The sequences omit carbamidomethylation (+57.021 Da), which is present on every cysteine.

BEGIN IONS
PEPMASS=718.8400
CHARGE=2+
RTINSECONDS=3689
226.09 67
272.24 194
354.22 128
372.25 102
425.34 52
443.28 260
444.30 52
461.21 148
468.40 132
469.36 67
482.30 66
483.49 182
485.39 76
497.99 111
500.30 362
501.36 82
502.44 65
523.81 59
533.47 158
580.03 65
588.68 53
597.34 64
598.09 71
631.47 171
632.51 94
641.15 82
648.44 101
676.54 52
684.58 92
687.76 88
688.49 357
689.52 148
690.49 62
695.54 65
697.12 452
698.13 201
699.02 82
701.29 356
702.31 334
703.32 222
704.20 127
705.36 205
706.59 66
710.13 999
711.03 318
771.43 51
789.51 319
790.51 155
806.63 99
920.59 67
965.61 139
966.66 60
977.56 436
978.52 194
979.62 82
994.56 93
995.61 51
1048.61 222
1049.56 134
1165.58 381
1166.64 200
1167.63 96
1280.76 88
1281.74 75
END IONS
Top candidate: (+27.99)-GASQAGMTGYGRPR
ID confidence: 90%
Other possibilities: none
PTMs: formylation on the N-terminus
Molecular formula: C58H93N21O20S
Calculated monoisotopic mass: 1435.6626 Da
Error: +1.9 ppm
Backbone bonds with an ion: 11 of 13
Protein match: Transgelin (TAGLN, Q01995)
Position in protein: 184-197
Observed mass: 1435.665 Da
Order taken from the database: G11-R12, P13-R14
Matched peaks:
226.09 → b3-H2O
272.24 → y2
354.22 → b4-H2O
372.25 → b4
425.34 → b5-H2O
443.28 → b5
444.30 → b5+i
468.40 → y4-NH3
482.30 → b6-H2O
485.39 → y4
497.99 → y9(2+)
500.30 → b6
501.36 → b6+i
533.47 → y10(2+)
597.34 → y11(2+)
631.47 → b7 or y5-NH3
641.15 → y12(2+)
648.44 → y5
676.54 → y13(2+)
705.36 → y6
710.13 → parent-H2O(2+)
771.43 → b9-H2O
789.51 → b9 or y7-NH3
806.63 → y7
920.59 → y8-NH3
977.56 → y9-NH3
978.52 → y9-NH3+i
994.56 → y9
995.61 → y9+i
1048.61 → y10-NH3
1049.56 → y10-NH3+i
1165.58 → b12
1166.64 → b12+i
1280.76 → y12
1281.74 → y12+i

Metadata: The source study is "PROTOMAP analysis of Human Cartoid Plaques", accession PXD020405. Sample organism: Homo sapiens. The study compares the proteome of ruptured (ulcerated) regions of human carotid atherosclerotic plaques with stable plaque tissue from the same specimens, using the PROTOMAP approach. enzyme=trypsin. Fragmentation used: CID. Fragment tolerance: 0.5 m/z.